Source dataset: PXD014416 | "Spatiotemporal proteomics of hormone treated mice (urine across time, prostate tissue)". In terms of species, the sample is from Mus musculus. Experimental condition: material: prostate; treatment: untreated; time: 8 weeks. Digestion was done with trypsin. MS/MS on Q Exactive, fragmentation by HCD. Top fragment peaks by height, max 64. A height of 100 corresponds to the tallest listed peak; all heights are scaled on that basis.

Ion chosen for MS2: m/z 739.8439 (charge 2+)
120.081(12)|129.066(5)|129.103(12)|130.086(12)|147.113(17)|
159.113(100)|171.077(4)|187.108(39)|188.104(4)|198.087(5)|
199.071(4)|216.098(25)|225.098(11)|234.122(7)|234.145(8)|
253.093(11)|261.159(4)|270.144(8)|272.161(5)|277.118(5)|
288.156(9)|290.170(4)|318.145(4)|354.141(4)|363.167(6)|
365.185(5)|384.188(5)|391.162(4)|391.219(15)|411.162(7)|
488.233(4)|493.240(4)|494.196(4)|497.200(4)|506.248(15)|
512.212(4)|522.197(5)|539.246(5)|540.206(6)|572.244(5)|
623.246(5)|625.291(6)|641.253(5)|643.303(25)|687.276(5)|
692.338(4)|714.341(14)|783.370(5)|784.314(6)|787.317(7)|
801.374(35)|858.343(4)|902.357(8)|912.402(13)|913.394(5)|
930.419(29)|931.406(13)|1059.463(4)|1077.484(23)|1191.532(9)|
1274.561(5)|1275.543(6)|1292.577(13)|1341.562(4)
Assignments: {"y1 +K": 147.113, "y2 +E(+14.02)": 290.170, "y3 +T": 391.219, "y4 +D": 506.248, "y5 +H": 643.303, "y6 +A": 714.341, "y7 +S": 801.374, "y8 +E": 930.419, "y9 +F": 1077.484, "y9 2+": 539.246, "y10 +N": 1191.532, "y11 +T": 1292.577, "b2 +SV": 187.108, "b3 +T": 288.156, "y1-H2O": 129.103, "y1-NH3": 130.086, "y2-H2O": 272.161, "y4-H2O": 488.233, "y5-H2O": 625.291, "y7-H2O": 783.370, "y8-H2O": 912.402, "y8-NH3": 913.394, "y11-H2O": 1274.561, "y11-NH3": 1275.543, "b3-H2O": 270.144, "b4-H2O": 384.188, "a2": 159.113, "int. TN-CO": 188.104, "int. TN-H2O": 198.087, "int. TN": 216.098, "int. HD-CO": 225.098, "int. HD": 253.093, "int. FE": 277.118, "int. HDT": 354.141, "int. TNF": 363.167, "int. NFE": 391.162, "int. SAHD": 411.162, "int. HDTE(+14.02)": 497.200, "immonium F": 120.081}
Sequence: SVTNFESAHDTE(+14.02)K - highly likely
Modified residues: methylation on E12
Explained intensity: 80%
Cleavages seen: 11 of 12
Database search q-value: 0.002